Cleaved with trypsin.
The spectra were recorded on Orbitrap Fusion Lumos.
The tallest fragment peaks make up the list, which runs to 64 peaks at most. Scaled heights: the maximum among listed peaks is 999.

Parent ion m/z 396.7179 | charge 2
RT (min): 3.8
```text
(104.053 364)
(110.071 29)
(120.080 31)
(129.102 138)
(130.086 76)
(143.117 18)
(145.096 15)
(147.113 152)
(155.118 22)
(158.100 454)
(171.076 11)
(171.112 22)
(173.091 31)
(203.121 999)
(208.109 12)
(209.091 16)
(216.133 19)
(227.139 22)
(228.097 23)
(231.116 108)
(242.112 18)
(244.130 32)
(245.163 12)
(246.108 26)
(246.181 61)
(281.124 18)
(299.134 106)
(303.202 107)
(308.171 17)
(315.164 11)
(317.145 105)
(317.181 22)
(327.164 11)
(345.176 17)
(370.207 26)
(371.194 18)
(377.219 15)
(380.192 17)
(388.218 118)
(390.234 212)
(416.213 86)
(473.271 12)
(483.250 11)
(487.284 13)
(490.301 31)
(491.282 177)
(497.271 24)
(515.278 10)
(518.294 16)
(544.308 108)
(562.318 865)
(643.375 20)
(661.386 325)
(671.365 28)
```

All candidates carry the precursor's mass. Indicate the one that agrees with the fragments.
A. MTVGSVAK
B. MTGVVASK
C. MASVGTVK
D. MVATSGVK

Result: D, MVATSGVK.

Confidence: confident
Fragment matches: a2 203.121; y6 562.318; immonium M 104.053; y7 661.386; y4 390.234; y5 491.282; y1 147.113; y1-H2O 129.102; b2 231.116; y6-H2O 544.308; y3 303.202; int(ATSG) 317.145; y1-NH3 130.086; y2 246.181; int(SGV) 244.130; int(AT) 173.091; int(TSG) 246.108; int(TSG-H2O) 228.097; int(VA) 171.112; y7-H2O 643.375; int(VA-CO) 143.117; int(TSGV) 345.176; int(AT-CO) 145.096; y5-H2O 473.271